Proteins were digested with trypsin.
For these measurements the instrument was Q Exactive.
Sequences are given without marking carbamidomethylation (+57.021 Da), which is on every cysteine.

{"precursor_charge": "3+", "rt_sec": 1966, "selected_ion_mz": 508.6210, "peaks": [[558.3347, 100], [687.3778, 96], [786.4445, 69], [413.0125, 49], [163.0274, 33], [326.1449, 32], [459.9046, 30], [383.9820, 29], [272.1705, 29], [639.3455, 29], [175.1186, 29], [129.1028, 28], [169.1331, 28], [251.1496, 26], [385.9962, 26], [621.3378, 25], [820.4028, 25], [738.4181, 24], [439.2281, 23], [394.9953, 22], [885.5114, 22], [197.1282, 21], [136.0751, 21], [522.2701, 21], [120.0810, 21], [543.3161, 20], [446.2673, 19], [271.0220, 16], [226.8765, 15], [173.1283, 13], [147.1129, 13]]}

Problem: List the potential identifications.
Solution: TSHITVVVESRPAK - 0.99

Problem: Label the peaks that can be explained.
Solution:
  129.1028 y1-18
  147.1129 y1
  251.1496 internal-HI
  326.1449 b3
  439.2281 b4
  522.2701 b5-18
  543.3161 y10^2+
  558.3347 y5
  621.3378 b6-18
  639.3455 b6
  687.3778 y6
  738.4181 b7
  786.4445 y7
  885.5114 y8

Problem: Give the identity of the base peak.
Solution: The peak at m/z 558.3347 belongs to y5, i.e. the last 5 residues (SRPAK), charge 1+.

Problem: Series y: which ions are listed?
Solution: y1, y5, y6, y7, y8 and y10.

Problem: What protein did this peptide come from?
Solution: Large ribosomal subunit protein uL22 (rplV, P9WHC1), residues 110 to 123.

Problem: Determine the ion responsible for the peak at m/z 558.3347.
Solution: m/z 558.3347 is identified as y5, representing the last 5 residues (SRPAK), charge 1+.